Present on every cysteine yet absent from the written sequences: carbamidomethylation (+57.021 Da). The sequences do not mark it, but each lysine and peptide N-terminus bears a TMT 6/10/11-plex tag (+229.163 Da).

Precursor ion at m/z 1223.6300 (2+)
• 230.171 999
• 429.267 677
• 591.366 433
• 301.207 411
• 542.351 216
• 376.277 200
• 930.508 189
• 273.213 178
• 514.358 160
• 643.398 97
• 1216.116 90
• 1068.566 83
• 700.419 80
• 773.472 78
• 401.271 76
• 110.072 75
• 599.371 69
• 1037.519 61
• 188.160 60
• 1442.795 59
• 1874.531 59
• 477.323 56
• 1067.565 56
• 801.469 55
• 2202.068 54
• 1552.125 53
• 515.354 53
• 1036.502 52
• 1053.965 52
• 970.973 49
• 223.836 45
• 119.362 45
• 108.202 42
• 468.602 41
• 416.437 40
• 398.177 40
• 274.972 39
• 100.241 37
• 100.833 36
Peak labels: 376.277 y1, 477.323 y2, 591.366 y3, 1036.502 y7, 301.207 b1, 429.267 b2, 542.351 b3, 643.398 b4, 700.419 b5, 801.469 b6, 930.508 b7, 1067.565 b8, 273.213 a1, 401.271 a2, 514.358 a3, 773.472 a6, 110.072 Imm-H, 230.171 intact tag
Sequence: AQITGTEHLTESENDNTK [99%]
Modified residues: only the fixed ones | Molecular formula: C96[13C]8H170N26[15N]2O39 | Precursor mass error: +2.7 ppm | Intensity explained: 79% | Bonds covered: 12 of 17 | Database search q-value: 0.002 | Source protein: PDZ and LIM domain protein 5 (Pdlim5, Q8CI51) | Neutral mass: 2445.245 Da | Order not shown by the fragments: L9-E11, S12-D15

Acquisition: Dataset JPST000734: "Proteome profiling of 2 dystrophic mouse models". The sample was taken from Mus musculus. Sample conditions: strain: C57BL/6 background; material: tibialis anterior muscle; health: mixed: healthy and Duchenne muscular dystrophy models; time: 16 weeks of age; multiplexed genotypes: wild type, mdx, mdx52 (3 mice each); fraction: IEF fraction 44. Digestion protease: trypsin. Measured on Q Exactive (HCD).